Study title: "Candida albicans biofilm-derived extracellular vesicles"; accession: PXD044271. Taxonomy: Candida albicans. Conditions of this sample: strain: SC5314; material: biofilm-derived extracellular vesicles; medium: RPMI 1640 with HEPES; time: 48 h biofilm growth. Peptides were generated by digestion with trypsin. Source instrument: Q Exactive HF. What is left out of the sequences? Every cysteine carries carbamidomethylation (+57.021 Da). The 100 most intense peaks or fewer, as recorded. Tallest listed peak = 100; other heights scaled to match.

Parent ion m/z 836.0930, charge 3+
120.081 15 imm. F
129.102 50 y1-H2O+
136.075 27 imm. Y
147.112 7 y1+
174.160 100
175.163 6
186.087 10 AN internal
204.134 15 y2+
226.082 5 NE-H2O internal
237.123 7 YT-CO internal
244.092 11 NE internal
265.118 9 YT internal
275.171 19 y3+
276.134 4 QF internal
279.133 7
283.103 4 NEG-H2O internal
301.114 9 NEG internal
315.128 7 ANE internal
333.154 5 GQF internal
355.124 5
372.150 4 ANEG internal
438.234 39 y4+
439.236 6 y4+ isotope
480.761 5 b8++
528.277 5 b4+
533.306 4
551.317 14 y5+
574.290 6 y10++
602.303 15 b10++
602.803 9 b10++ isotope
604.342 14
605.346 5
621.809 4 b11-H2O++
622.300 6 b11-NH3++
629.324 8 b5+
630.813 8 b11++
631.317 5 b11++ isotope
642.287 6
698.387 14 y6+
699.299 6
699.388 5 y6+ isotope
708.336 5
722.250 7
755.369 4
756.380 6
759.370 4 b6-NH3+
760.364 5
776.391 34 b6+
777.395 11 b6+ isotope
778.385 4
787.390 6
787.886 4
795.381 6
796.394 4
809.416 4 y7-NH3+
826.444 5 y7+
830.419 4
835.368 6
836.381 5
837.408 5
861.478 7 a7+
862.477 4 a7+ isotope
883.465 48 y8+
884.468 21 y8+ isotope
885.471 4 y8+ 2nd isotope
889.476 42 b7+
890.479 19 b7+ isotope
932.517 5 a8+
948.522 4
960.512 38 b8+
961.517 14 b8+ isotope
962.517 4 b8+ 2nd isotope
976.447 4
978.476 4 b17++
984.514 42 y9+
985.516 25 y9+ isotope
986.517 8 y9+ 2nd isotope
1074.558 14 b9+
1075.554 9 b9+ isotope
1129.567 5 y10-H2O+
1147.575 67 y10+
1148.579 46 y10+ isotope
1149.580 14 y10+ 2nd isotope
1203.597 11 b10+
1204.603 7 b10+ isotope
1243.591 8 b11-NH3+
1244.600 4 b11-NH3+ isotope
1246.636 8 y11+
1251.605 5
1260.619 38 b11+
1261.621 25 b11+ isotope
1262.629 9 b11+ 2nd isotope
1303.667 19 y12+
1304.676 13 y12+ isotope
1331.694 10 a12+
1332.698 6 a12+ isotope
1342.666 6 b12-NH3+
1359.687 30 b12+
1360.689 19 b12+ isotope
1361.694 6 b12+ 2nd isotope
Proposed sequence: LREETFIANEGVYTGQFIYAGK, firm
Mods: none; Share of listed intensity explained: 82%; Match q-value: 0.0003